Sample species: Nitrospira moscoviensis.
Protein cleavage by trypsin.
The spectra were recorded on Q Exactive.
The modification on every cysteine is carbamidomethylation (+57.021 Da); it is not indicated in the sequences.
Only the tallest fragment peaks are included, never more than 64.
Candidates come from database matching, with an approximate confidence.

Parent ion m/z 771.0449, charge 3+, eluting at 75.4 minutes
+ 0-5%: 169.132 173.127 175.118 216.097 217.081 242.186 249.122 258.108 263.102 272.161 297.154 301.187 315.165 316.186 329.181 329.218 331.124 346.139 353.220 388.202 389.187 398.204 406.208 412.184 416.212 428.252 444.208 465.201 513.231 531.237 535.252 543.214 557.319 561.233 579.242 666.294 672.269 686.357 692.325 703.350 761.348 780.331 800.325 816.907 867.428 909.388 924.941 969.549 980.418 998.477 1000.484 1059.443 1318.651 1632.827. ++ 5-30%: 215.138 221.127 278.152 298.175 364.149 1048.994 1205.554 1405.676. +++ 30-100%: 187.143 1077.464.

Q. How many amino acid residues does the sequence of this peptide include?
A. Its length is 21 residues.

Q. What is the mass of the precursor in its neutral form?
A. 2310.113 Da, calculated as (m/z − 1.00728) × 3.

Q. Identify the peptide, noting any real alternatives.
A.
- TITFDTGGISLKPAENMEQMK | confident, 99%

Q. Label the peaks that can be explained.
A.
mz,ion
278.152,y2
406.208,y3
535.252,y4
666.294,y5
780.331,y6
909.388,y7
980.418,y8
1077.464,y9
1205.554,y10
1318.651,y11
1405.676,y12
703.350,y12++
1632.827,y15
816.907,y15++
867.428,y16++
924.941,y17++
998.477,y18++
1048.994,y19++
215.138,b2
316.186,b3
388.202,y3-H2O
389.187,y3-NH3
1059.443,y9-H2O
298.175,b3-H2O
187.143,a2
216.097,int TGG
217.081,int DT
221.127,int TF-CO
242.186,int LK
249.122,int TF
258.108,int EQ
263.102,int FD
315.165,int GGIS
329.181,int TGGI
329.218,int SLK
331.124,int DTGG
346.139,int TFD-H2O
364.149,int TFD
412.184,int PAEN

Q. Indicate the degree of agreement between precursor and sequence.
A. By calculation the m/z is 771.0485, which means an error of -4.6 ppm.

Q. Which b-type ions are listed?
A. b2 and b3.

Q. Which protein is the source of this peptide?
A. Probable cytosol aminopeptidase (pepA, A0A0K2G6Y2), residues 271 to 291.

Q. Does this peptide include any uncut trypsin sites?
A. Zero.